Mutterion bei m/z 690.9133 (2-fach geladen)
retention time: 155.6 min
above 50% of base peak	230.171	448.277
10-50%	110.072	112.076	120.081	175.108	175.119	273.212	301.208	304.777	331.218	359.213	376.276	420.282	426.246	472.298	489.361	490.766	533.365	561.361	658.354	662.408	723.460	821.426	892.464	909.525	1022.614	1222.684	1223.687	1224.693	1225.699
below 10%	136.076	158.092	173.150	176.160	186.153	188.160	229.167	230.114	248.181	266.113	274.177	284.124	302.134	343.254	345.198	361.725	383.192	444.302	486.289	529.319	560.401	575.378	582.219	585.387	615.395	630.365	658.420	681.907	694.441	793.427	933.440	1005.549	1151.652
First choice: [+229.1629]-ELGEYALK[+229.1629] (almost certain, 99%)
Molecular formula: C58[13C]8H107N11[15N]2O18
Monoisotopic mass: 1379.8066 Da
Mass error: +3.9 ppm
Explained intensity: 42%
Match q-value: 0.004
Stretches of unproven order: none
Assigned peaks: y1 376.276, y2 489.361, y3 560.401, y4 723.460, y6 909.525, y7 1022.614, b1 359.213, b2 472.298, b3 529.319, b4 658.354, b5 821.426, b6 892.464, b7 1005.549, a1 331.218, a2 444.302, a4 630.365, a5 793.427, prec-H2O 2+ 681.907, Y immonium 136.076, cleaved tag 230.171

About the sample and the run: The biological source of the sample is Platynereis dumerilii. Conditions of this sample: material: head; time: immature; mixed in run: new moon and free-running full moon, immature heads. Peptides were generated by digestion with trypsin. How were the spectra acquired? On Q Exactive, using HCD.